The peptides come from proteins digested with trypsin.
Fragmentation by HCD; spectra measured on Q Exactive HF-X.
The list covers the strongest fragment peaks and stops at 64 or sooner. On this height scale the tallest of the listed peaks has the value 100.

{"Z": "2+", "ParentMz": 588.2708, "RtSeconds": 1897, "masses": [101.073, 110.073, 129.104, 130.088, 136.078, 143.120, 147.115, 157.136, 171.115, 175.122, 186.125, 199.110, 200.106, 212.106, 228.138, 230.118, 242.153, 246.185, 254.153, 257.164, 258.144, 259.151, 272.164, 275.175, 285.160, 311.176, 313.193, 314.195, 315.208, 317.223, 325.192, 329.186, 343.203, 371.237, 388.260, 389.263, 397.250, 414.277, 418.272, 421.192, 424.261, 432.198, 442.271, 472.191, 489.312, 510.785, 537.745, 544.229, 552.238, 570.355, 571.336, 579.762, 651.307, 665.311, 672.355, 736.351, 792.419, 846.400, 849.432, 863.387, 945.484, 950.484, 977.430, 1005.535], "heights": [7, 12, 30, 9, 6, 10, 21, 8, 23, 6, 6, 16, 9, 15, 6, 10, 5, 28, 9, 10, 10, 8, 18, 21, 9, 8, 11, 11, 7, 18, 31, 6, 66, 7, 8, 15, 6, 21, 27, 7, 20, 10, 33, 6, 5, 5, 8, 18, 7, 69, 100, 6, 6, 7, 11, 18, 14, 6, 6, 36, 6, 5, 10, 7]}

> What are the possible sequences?
TPNPDVMC[Carbamidomethyl]NK, probability 99%

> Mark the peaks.
y_1-H2O 129.104
y_1-NH3 130.088
y_1 147.115
a_2 171.115
b_2 199.110
a_3 285.160
y_3 421.192
y_7^2 432.198
y_9^2 537.745
y_4 552.238
prec-NH3^2 579.762
y_5 651.307
y_7 863.387
y_8 977.430

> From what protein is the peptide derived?
tRNA-specific 2-thiouridylase MnmA (mnmA, A0A5F0N084, Carnobacterium divergens), residues 100 to 109 (other genes whose proteins hold it: 2).

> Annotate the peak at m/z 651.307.
m/z 651.307 is y_5: the last 5 residues (VMCNK), charge 1+.

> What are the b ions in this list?
b2.